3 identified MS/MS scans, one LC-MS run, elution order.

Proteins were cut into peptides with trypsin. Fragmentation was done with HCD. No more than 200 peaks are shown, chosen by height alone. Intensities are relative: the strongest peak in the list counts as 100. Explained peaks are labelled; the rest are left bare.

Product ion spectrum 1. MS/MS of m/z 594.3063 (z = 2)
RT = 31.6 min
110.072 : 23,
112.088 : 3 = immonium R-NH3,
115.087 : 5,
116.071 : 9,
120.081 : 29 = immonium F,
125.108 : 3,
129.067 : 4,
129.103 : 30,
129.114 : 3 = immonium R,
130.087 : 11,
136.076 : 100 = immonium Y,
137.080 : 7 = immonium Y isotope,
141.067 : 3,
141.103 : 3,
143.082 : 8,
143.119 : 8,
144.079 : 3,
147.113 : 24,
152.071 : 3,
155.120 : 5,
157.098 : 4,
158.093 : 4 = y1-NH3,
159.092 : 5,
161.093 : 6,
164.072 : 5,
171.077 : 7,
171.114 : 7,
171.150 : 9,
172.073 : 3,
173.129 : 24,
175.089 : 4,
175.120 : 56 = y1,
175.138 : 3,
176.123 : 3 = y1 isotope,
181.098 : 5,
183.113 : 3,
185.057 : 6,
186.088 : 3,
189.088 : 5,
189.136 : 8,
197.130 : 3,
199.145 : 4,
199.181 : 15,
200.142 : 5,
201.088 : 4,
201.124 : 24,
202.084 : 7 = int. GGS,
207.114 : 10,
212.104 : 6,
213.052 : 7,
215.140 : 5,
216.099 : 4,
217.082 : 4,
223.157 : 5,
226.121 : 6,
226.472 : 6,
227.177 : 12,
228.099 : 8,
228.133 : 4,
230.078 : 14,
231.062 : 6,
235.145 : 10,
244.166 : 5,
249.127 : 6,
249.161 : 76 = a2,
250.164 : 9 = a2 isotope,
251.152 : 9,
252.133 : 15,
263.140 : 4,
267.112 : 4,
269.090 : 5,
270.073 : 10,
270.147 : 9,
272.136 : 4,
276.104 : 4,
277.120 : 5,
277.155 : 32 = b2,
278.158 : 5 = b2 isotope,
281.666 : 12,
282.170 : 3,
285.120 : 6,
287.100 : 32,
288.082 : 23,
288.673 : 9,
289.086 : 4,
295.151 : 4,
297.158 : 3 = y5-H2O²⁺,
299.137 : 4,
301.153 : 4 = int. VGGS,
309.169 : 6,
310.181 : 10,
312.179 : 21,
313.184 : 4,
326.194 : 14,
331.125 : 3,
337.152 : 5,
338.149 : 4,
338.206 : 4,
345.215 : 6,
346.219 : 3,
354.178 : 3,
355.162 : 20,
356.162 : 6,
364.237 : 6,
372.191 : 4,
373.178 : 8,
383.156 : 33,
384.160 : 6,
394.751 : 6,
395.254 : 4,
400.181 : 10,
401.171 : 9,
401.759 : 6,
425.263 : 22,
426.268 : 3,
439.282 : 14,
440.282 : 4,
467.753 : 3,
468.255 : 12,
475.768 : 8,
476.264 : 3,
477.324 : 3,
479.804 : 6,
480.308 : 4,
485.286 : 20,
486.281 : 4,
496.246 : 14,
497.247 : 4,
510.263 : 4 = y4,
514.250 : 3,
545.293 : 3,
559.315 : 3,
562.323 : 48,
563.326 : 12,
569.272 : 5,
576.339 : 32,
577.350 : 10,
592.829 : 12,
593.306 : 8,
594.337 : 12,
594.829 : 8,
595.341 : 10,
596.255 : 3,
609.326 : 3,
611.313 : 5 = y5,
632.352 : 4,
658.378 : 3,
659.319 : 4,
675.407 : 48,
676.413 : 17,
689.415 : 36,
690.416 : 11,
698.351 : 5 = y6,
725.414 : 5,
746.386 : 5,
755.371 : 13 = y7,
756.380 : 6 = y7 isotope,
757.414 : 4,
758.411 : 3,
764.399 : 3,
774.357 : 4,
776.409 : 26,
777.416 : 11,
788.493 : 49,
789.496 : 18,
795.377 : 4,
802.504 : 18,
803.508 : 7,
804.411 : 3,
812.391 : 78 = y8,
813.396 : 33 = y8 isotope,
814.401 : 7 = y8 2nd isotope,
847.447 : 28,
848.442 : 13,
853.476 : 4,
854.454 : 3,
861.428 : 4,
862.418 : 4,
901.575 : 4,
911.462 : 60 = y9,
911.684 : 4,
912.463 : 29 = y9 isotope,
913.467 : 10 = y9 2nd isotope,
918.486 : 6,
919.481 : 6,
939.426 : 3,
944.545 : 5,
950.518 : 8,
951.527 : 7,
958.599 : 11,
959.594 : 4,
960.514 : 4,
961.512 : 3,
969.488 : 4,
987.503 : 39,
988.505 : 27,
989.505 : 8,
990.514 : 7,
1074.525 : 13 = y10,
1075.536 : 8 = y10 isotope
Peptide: LYVGGSTSFTR
ID confidence: confident
Also possible: none
Molecular formula: C53H82N14O17; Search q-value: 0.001; Measured neutral mass: 1186.598 Da
Apparently also in the isolation window: DNGLLLHIHR, charge 2, m/z 594.34; its peaks: b2 230.08, b3 287.10, y2 312.18, b4 400.18, y3 425.26, y4 562.32, y5 675.41, y6 788.49, y7 901.58, y8 958.60

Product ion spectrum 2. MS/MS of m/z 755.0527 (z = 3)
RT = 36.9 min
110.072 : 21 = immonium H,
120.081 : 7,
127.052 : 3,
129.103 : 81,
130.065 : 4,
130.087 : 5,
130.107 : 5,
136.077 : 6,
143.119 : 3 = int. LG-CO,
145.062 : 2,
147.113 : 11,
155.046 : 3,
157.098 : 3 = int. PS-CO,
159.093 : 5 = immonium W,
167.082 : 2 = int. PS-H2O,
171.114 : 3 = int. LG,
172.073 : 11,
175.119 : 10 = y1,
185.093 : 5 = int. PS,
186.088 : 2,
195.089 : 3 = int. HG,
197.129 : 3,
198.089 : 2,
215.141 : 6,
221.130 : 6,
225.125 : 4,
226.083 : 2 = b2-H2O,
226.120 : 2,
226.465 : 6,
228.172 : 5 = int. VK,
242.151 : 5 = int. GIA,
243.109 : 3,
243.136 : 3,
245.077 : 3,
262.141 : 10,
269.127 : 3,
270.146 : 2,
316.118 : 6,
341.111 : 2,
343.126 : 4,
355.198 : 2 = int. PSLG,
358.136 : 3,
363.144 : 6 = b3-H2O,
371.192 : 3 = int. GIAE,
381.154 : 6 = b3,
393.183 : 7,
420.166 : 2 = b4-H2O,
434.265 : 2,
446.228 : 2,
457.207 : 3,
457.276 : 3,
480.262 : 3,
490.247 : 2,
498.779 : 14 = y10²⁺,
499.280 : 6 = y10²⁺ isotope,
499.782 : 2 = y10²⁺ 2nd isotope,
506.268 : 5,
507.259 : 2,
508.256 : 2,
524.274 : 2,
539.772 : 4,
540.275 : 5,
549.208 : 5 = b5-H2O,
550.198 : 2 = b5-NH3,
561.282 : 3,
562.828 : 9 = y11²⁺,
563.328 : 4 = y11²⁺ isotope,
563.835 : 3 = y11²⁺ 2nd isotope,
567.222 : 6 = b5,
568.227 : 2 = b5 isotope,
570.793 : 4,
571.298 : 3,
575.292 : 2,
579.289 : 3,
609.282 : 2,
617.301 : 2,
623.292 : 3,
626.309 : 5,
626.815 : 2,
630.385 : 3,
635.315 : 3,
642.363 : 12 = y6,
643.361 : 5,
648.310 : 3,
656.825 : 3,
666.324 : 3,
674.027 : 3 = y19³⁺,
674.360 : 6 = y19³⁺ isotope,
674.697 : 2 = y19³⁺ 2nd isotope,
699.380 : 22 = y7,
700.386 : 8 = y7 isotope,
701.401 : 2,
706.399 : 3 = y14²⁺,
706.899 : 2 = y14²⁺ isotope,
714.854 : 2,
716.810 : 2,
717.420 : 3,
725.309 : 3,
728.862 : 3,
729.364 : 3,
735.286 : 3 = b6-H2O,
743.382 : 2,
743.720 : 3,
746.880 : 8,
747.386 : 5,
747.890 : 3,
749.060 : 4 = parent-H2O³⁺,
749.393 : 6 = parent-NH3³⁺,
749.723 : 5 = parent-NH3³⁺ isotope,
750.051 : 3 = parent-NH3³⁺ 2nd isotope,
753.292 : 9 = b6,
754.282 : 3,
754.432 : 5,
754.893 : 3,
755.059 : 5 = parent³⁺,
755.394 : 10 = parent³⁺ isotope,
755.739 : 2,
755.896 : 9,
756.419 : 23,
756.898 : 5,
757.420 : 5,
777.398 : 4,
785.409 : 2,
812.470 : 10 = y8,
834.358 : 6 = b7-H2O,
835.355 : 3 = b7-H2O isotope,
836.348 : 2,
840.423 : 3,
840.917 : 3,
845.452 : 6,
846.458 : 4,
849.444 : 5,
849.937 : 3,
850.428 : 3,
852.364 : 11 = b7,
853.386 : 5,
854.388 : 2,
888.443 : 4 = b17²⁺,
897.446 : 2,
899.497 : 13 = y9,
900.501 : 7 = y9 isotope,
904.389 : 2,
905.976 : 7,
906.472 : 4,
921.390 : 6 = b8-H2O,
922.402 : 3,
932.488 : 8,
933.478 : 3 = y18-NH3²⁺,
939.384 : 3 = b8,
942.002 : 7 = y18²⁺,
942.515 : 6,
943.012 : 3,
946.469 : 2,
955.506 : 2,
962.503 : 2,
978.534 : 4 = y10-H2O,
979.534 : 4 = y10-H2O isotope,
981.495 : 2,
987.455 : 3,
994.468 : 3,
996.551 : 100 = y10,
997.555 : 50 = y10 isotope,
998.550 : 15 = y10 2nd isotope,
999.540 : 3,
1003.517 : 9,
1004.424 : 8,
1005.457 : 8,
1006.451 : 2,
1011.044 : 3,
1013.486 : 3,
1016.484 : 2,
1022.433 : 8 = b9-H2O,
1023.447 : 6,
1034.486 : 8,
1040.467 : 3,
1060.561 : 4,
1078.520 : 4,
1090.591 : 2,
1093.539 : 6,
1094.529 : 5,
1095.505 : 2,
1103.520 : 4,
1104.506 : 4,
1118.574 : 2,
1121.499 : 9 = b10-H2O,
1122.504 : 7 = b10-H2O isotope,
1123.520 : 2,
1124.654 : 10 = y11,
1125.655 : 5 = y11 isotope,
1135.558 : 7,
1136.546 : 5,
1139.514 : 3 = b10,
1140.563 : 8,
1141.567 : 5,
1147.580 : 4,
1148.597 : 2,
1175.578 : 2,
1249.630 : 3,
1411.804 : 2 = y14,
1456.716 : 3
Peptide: ENHGEWVSTVKPSLGPGIAER
ID confidence: confident
Also possible: none
Molecular formula: C99H155N29O32; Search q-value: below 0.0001; Measured neutral mass: 2262.136 Da

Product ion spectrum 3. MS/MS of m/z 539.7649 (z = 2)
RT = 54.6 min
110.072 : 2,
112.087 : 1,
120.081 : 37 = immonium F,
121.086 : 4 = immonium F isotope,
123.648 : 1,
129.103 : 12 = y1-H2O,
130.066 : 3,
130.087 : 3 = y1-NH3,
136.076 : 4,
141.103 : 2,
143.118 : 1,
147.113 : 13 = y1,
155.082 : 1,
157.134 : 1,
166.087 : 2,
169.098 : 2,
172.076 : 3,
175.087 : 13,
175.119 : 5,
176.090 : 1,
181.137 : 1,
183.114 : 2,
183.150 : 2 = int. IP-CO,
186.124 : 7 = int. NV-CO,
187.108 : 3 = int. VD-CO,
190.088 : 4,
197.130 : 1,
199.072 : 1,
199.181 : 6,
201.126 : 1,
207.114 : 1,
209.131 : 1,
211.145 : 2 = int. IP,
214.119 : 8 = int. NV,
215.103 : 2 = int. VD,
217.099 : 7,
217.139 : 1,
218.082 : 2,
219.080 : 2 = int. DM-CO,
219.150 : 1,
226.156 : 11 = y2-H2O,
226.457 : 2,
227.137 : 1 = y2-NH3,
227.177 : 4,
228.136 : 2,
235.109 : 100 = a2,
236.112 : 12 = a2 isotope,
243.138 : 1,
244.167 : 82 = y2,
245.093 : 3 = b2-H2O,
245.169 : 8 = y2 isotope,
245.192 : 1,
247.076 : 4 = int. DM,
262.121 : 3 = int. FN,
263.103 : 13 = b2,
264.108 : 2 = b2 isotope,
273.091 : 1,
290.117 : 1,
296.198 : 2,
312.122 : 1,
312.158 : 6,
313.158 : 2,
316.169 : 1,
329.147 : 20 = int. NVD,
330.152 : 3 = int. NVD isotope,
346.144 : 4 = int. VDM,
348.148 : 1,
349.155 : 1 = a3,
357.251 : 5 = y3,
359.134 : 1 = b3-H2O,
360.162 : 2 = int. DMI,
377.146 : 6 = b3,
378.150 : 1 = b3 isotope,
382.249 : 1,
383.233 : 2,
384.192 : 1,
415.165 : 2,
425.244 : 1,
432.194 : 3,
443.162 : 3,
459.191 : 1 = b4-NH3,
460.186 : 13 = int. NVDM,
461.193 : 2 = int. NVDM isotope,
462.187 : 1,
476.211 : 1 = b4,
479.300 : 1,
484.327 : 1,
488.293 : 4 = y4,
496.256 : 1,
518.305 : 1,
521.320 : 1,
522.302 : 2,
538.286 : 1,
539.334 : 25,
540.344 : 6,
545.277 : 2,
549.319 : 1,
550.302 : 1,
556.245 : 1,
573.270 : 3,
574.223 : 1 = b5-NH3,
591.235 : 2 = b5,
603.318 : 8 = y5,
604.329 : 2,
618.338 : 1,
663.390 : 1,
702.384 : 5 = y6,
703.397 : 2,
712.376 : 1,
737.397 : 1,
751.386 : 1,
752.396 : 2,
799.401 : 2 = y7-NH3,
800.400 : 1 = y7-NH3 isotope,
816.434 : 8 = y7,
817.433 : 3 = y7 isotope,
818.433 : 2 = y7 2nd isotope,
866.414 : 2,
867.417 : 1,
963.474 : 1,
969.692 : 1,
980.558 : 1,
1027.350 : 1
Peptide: DFNVDMIPK
ID confidence: confident
Also possible: none
Molecular formula: C48H75N11O15S; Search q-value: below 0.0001; Measured neutral mass: 1077.515 Da